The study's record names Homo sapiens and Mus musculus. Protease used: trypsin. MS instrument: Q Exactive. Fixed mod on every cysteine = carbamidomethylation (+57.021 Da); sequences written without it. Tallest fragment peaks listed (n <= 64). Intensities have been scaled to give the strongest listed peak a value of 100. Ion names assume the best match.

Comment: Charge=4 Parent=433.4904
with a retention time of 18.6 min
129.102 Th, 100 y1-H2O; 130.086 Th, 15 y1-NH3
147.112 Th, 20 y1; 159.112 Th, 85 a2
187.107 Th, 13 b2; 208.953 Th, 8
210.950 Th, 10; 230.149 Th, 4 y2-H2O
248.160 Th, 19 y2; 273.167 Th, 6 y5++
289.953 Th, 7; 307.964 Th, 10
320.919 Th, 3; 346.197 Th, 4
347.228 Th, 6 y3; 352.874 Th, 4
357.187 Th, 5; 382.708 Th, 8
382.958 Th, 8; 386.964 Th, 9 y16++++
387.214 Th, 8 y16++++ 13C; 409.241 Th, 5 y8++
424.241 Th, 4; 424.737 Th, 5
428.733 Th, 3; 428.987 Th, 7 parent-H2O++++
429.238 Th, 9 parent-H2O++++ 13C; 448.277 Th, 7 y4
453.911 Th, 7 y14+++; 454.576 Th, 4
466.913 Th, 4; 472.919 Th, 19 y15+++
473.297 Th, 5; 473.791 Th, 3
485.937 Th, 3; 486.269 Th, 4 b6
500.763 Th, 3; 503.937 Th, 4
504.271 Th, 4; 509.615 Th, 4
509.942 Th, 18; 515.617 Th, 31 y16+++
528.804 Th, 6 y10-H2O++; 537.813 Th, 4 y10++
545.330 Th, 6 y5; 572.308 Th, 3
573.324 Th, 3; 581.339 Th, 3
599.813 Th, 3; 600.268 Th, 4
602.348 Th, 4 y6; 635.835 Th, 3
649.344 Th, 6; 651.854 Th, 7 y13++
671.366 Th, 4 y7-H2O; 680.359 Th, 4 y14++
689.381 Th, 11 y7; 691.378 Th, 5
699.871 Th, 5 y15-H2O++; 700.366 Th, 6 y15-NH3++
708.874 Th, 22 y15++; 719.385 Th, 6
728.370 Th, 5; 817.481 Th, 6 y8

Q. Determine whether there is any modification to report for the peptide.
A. Negative.

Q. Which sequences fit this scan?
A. SVKGGGGNEKKSGPTVTK
Reliability: 99%